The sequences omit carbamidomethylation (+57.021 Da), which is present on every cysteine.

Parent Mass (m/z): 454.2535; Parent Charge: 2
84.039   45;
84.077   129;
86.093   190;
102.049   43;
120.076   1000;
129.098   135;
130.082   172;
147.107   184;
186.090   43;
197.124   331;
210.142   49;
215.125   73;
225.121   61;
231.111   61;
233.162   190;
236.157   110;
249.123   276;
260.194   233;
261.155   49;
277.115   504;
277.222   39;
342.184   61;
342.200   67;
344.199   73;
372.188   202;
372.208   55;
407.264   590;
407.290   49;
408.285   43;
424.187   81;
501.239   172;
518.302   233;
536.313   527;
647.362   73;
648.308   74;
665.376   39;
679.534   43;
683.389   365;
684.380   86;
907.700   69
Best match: [-17.0265]-QLFEFLK
Estimated probability: 90%
Molecular formula: C46H66N8O11
Theoretical neutral mass: 906.4851 Da
Bond coverage: 4 of 6
Order not fixed by the main ion series: Q1-L2, L6-K7
What each peak is: y2 260.194, y3 407.264, y4 536.313, y5 683.389, b2 225.121, b3 372.188, b4 501.239, b5 648.308, y4-H2O 518.302, y5-H2O 665.376, a3 344.199, int(FEF) 424.187

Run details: The material is from Schistosoma haematobium. Sample details: run type: fraction series; strain: Egyptian strain; extract: OFFGEL fraction, trypsin digest; fraction: 10. Proteolysis was carried out with trypsin. Measured on TripleTOF 5600.